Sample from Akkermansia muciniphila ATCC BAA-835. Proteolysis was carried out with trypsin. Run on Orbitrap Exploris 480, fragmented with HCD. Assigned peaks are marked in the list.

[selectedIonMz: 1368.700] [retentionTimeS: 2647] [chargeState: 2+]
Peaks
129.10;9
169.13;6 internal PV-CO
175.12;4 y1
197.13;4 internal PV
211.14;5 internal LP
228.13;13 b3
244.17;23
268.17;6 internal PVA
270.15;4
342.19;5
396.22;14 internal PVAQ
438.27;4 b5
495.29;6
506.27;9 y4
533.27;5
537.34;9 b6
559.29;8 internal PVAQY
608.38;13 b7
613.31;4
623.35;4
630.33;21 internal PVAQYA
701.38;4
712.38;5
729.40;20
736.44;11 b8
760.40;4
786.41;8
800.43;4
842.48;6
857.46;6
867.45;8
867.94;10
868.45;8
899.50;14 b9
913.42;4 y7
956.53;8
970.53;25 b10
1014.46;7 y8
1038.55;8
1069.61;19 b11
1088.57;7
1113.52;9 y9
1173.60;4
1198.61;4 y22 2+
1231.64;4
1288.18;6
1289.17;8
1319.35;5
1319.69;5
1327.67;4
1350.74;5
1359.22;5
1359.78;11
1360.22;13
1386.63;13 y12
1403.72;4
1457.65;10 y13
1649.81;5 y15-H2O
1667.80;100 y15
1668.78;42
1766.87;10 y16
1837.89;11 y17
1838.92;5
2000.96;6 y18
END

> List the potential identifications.
AGVLPVAQYAVPIAGTDVTYEDLSMR 0.99